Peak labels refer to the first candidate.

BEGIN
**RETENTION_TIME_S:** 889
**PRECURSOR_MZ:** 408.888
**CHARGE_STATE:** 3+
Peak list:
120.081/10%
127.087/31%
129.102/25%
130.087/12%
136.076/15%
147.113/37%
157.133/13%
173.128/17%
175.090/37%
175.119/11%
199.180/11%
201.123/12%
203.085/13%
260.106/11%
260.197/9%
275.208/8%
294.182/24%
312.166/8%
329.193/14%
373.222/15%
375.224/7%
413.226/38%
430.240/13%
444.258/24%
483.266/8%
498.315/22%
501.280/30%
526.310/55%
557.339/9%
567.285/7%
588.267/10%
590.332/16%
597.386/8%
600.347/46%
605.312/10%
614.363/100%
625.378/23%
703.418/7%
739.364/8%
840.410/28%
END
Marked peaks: 147.113 y1 +K, 275.208 y2 +K, 739.364 y6, 840.410 y7 +T, 129.102 y1-H2O, 130.087 y1-NH3, 157.133 a2, 136.076 immonium Y
Sequence: LASITYDGEKK
Estimated confidence: fairly confident
Modified residues: none; Elemental formula: C54H89N13O19; Intensity explained: 18%; Backbone bonds with an ion: 4 of 10; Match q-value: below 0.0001; Protein: DNA polymerase III subunit gamma/tau (dnaX, F0RIP5); Species: Cellulophaga lytica
Likely co-fragmented peptide: RGAQIVVATPGR/3 at m/z 408.91, with 175.119 y1, 329.193 y3, 413.226 b4, 430.240 y4, 501.280 y5, 526.310 b5, 600.347 y6, 625.378 b6

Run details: Organisms in this study: Cellulophaga lytica and Pseudosulfitobacter pseudonitzschiae. Sample conditions: material: cells from agar colonies; medium: RMAR agar (1.2% agar). Cleavage enzyme: trypsin. The mass spectrometer used was Orbitrap Exploris 480, with HCD as the fragmentation method.